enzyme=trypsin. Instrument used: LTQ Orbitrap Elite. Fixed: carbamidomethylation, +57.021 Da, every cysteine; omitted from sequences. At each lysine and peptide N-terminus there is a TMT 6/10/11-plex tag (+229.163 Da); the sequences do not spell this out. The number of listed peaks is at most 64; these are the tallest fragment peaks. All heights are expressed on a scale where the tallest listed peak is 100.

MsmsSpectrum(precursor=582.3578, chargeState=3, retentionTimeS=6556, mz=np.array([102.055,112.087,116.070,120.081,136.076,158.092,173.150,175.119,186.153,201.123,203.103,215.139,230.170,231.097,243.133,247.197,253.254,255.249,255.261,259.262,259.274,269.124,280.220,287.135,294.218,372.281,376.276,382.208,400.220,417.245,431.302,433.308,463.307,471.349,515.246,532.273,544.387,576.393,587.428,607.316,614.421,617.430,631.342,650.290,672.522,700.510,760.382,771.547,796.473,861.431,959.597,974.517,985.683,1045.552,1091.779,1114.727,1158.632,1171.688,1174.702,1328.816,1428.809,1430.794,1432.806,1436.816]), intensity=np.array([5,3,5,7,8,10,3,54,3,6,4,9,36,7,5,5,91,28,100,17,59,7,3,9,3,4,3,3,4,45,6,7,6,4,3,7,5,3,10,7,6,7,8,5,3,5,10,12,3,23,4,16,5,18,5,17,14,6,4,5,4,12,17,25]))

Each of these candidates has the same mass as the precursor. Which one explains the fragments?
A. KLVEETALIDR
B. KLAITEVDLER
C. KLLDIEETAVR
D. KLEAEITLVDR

(B)

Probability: 99%
Peak assignments: imm. E (102.055); imm. R-NH3 (112.087); y1-NH3 (158.092); y1 (175.119); whole tag (230.170); y2-NH3 (287.135); b1++ (294.218); y3-NH3 (400.220); y3 (417.245); y4-NH3 (515.246); y4 (532.273); b1 (587.428); y5 (631.342); a2 (672.522); b2 (700.510); y6 (760.382); b3 (771.547); y7 (861.431); y8 (974.517); b5 (985.683); y9 (1045.552); b6 (1114.727); y10 (1158.632); b8 (1328.816)